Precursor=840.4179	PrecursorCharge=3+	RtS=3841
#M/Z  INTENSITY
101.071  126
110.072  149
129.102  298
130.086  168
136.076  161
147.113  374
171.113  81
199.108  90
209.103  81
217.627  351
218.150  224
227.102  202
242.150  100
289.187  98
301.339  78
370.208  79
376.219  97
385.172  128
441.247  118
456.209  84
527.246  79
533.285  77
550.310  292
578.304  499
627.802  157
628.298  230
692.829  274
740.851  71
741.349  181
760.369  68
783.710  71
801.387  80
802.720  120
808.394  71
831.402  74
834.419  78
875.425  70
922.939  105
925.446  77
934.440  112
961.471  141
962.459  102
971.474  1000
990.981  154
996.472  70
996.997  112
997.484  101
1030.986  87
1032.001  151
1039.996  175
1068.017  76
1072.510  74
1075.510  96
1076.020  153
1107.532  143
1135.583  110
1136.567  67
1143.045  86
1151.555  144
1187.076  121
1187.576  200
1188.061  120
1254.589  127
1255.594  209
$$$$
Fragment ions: imm. Q (101.071), imm. H (110.072), y1-H2O (129.102), y1-NH3 (130.086), imm. Y (136.076), y1 (147.113), b2 (171.113), internal AH (209.103), y2 (218.150), b3 (242.150), y3 (289.187), b4 (370.208), y4 (376.219), b5 (441.247), a6 (550.310), b6 (578.304), y12²⁺ (692.829), y21³⁺ (783.710), y22³⁺ (802.720), precursor-H2O³⁺ (834.419), y16²⁺ (922.939), b17-H2O²⁺ (925.446), b17²⁺ (934.440), y17-H2O²⁺ (962.459), y17²⁺ (971.474), b18²⁺ (990.981), y18-H2O²⁺ (1030.986), y18²⁺ (1039.996), b19²⁺ (1072.510), y19²⁺ (1075.510), y19²⁺ iso1 (1076.020), b11 (1135.583), b21-NH3²⁺ (1143.045), b21²⁺ (1151.555), b22²⁺ (1187.076), b22²⁺ iso1 (1187.576)
Call: LGAQAHPFVVDCSQREEIYSAAK [confident]
Molecular formula: C110H171N31O35S; Calculated mass: 2518.2275 Da; Error: +1.8 ppm; Matched intensity: 65%; Backbone bonds with an ion: 14 of 22; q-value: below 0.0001; Protein match: Estradiol 17-beta-dehydrogenase 11 (Hsd17b11, Q9EQ06); Protein positions: 83-105; Species: Mus musculus; Neutral mass: 2518.232 Da

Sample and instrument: Material from Mus musculus was analysed. Conditions of this sample: strain: C57BL/10J; extract: SDS lysate, MED FASP LysC and trypsin digest. The protein sample was treated with trypsin for digestion. Peptides were fragmented with HCD and the spectra were recorded on Q Exactive HF.